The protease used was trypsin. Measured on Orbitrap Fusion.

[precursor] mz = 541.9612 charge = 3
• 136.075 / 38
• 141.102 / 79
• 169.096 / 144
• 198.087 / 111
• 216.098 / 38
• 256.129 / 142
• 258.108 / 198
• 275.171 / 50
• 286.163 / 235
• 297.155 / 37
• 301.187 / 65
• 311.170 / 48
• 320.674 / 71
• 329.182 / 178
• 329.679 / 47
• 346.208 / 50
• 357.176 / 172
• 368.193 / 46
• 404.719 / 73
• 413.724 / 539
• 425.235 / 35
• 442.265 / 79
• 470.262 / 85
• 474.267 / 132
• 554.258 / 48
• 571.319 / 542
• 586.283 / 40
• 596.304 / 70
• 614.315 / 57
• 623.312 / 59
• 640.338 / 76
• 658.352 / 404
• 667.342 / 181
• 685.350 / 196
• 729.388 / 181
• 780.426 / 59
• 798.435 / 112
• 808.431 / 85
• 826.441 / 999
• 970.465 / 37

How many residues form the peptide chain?
The peptide is 19 residues long.

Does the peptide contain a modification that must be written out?
None.

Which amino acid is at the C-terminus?
Lysine (K).

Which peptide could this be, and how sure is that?
1. AGEVIGSALPASPGAAAGK - firm, 99%

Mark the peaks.
141.102 internal-PA-28, 169.096 internal-PA, 198.087 internal-GSA-18, 216.098 internal-GSA, 256.129 internal-PAS, 258.108 b3, 275.171 y3, 286.163 y7(2+), 297.155 internal-PGAA, 320.674 y8-18(2+), 329.182 y4-17, 329.679 y8(2+), 346.208 y4, 357.176 b4, 368.193 internal-PGAAA, 404.719 y10-18(2+), 413.724 y10(2+), 442.265 a5, 470.262 b5, 474.267 y6, 571.319 y7, 596.304 b7-18, 614.315 b7, 640.338 y8-18, 658.352 y8, 667.342 b8-18, 685.350 b8, 729.388 y9, 780.426 b9-18, 798.435 b9, 808.431 y10-18, 826.441 y10

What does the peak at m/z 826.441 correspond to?
The m/z 826.441 peak is y10, meaning the last 10 residues (PASPGAAAGK), charge 1+.

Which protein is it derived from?
Pyruvate, phosphate dikinase (ppdK, A0A3E2VQK9, Enterocloster citroniae), residues 388 to 406 (not unique: other genes encoding it, 2).

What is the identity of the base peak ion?
It is y10 at m/z 826.441: the last 10 residues (PASPGAAAGK), charge 1+.

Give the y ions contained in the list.
y3, y4, y6, y7, y8, y9 and y10.